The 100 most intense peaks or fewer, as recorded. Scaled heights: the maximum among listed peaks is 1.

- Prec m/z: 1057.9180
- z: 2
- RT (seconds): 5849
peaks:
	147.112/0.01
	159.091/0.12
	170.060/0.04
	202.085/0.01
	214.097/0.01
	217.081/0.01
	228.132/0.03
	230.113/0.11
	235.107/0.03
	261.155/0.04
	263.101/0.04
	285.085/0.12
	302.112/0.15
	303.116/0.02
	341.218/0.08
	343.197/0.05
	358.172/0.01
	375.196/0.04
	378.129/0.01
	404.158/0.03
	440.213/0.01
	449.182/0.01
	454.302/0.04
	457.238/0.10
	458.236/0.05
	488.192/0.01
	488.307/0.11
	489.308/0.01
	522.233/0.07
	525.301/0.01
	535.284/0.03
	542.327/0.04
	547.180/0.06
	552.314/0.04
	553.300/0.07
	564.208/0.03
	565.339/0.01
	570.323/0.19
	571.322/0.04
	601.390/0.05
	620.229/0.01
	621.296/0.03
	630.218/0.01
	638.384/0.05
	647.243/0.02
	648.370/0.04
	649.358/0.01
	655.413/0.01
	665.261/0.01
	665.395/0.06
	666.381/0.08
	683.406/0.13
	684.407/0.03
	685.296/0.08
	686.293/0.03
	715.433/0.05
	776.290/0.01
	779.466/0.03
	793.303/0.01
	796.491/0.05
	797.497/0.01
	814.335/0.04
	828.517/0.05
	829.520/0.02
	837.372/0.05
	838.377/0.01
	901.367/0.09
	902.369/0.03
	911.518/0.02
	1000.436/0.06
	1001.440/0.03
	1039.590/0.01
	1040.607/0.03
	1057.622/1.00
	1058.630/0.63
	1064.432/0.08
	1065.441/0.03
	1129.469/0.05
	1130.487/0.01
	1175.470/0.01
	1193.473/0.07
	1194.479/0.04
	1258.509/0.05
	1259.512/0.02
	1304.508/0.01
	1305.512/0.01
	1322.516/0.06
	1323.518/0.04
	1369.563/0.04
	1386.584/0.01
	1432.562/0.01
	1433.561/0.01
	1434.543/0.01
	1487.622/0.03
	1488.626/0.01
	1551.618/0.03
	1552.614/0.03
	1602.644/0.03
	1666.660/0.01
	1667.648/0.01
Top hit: WDFDTQEEYSEYM[+15.9949]NNK
Confidence: 99%
Calculated monoisotopic mass: 2113.8211 Da; Mass error: +0.2 ppm; Share of listed intensity explained: 32%; Backbone bonds with an ion: 14 of 15; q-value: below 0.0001; Stretches of unproven order: W1-D2
Identified fragments: 147.112 [y1], 159.091 [imm W], 261.155 [y2], 302.112 [b2], 303.116 [b2 iso1], 358.172 [y3-NH3], 375.196 [y3], 378.129 [int DFD], 449.182 [b3], 458.236 [y4-CH4SO], 522.233 [y4], 564.208 [b4], 621.296 [y5-CH4SO], 647.243 [b5-H2O], 665.261 [b5], 685.296 [y5], 686.293 [y5 iso1], 776.290 [b6-NH3], 793.303 [b6], 814.335 [y6], 837.372 [y7-CH4SO], 838.377 [y7-CH4SO iso1], 901.367 [y7], 902.369 [y7 iso1], 1000.436 [y8-CH4SO], 1001.440 [y8-CH4SO iso1], 1064.432 [y8], 1065.441 [y8 iso1], 1129.469 [y9-CH4SO], 1175.470 [y9-H2O], 1193.473 [y9], 1194.479 [y9 iso1], 1258.509 [y10-CH4SO], 1259.512 [y10-CH4SO iso1], 1304.508 [y10-H2O], 1305.512 [y10-H2O iso1], 1322.516 [y10], 1323.518 [y10 iso1], 1386.584 [y11-CH4SO], 1432.562 [y11-H2O], 1433.561 [y11-NH3], 1487.622 [y12-CH4SO], 1488.626 [y12-CH4SO iso1], 1551.618 [y12], 1552.614 [y12 iso1], 1602.644 [y13-CH4SO], 1666.660 [y13]

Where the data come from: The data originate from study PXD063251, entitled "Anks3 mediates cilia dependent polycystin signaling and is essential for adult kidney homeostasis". The sample was prepared from Mus musculus. Sample conditions: strain: Pkd1 flox/flox; Pax8rtTA; TetOCre; material: primary kidney cell culture; extract: anti-Anks3 immunoprecipitate, 75 kDa gel band. Digestion enzyme: trypsin. Source instrument: Q Exactive Plus.